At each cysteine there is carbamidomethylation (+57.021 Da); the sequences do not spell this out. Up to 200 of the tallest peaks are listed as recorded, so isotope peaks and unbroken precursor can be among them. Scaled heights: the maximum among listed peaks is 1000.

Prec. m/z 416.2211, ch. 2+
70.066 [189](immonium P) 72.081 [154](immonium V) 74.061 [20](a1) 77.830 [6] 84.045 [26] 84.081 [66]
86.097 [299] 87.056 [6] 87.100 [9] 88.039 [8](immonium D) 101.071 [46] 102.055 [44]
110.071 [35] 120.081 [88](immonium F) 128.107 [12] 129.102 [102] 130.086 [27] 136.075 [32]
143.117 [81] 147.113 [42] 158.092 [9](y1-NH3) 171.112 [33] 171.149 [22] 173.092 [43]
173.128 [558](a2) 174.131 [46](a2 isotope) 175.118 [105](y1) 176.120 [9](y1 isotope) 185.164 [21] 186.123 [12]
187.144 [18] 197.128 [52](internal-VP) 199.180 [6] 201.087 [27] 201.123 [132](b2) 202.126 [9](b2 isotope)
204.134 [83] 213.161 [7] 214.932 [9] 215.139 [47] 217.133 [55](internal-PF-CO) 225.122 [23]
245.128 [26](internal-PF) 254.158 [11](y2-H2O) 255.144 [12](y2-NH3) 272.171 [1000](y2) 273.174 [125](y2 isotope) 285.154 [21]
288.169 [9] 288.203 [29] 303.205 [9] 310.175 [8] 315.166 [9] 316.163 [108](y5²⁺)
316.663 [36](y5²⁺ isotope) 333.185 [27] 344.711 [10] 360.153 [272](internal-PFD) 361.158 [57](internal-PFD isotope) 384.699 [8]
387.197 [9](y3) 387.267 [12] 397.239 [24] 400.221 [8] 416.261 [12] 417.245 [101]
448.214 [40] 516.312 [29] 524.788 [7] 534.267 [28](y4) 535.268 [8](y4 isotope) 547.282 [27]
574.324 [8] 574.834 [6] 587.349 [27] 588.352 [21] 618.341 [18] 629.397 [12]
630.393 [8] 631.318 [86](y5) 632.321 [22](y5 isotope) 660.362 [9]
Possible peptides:
- TVPFDPR	very strong
Elemental formula: C38H58N10O11
Monoisotopic mass: 830.4287 Da
Mass error: -1.2 ppm
Intensity explained: 66%
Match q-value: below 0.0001

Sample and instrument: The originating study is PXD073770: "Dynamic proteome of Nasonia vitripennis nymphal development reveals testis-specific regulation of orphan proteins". The sample is from Nasonia vitripennis. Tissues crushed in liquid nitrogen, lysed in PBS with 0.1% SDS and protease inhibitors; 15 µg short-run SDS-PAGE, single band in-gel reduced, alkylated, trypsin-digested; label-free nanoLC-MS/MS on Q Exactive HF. Protease for the digest: trypsin. Tandem mass spectra were obtained on Q Exactive HF.